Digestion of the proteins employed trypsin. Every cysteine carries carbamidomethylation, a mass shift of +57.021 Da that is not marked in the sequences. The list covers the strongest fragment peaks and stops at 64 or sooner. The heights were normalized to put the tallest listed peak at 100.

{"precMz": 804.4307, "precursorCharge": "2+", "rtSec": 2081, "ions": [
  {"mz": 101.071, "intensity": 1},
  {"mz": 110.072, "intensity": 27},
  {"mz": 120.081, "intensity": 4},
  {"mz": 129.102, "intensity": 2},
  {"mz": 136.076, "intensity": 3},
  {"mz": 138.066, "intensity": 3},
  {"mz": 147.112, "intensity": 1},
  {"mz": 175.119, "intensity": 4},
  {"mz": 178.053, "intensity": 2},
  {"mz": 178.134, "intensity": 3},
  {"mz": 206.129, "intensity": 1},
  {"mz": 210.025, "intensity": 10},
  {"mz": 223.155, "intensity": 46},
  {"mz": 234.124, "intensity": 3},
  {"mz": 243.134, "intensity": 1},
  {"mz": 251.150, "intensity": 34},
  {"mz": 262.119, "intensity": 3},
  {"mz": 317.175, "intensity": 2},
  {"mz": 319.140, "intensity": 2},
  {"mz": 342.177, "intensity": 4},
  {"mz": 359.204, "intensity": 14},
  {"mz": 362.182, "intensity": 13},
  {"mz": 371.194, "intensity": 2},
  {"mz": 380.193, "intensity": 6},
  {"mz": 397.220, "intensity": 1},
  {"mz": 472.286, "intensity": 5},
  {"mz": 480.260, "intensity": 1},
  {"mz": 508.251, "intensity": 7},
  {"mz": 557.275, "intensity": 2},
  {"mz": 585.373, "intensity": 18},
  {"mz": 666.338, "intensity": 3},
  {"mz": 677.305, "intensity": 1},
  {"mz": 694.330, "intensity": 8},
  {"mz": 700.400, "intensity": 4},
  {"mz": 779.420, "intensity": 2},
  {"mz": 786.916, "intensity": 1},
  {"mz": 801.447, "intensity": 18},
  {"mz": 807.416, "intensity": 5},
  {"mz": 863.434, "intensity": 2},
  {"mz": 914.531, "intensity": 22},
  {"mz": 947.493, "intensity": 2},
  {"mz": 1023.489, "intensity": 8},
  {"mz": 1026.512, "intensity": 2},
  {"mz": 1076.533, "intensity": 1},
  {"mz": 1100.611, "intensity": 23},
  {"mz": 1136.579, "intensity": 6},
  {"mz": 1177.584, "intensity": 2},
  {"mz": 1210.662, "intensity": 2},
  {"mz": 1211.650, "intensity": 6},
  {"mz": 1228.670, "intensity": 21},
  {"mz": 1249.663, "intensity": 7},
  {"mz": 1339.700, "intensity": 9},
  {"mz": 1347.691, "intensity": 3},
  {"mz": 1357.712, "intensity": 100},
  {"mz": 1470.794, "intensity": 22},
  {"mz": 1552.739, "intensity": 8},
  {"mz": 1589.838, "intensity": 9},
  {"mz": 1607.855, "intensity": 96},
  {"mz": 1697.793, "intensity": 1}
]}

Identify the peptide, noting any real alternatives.
HIEQWITDLLPSR - 0.99

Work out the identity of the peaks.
{"175.119": "y1 +R", "359.204": "y3 +PS", "472.286": "y4 +L", "585.373": "y5 +L", "700.400": "y6 +D", "801.447": "y7 +T", "914.531": "y8 +I", "1100.611": "y9 +W", "1228.670": "y10 +Q", "1357.712": "y11 +E", "1470.794": "y12 +I", "251.150": "b2 +HI", "380.193": "b3 +E", "508.251": "b4 +Q", "694.330": "b5 +W", "807.416": "b6 +I", "1023.489": "b8 +TD", "1136.579": "b9 +L", "1249.663": "b10 +L", "342.177": "y3-NH3", "1210.662": "y10-H2O", "1211.650": "y10-NH3", "1339.700": "y11-H2O", "362.182": "b3-H2O", "677.305": "b5-NH3", "223.155": "a2", "480.260": "a4", "666.338": "a5", "779.420": "a6", "1607.855": "prec", "243.134": "int. IE", "371.194": "int. IEQ", "557.275": "int. IEQW", "101.071": "immonium Q", "110.072": "immonium H"}

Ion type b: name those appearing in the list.
b2, b3, b4, b5, b6, b8, b9 and b10.

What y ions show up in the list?
y1, y3, y4, y5, y6, y7, y8, y9, y10, y11 and y12.

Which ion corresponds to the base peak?
Ion: y11. m/z: 1357.712. Corresponds to the last 11 residues (EQWITDLLPSR), charge 1+.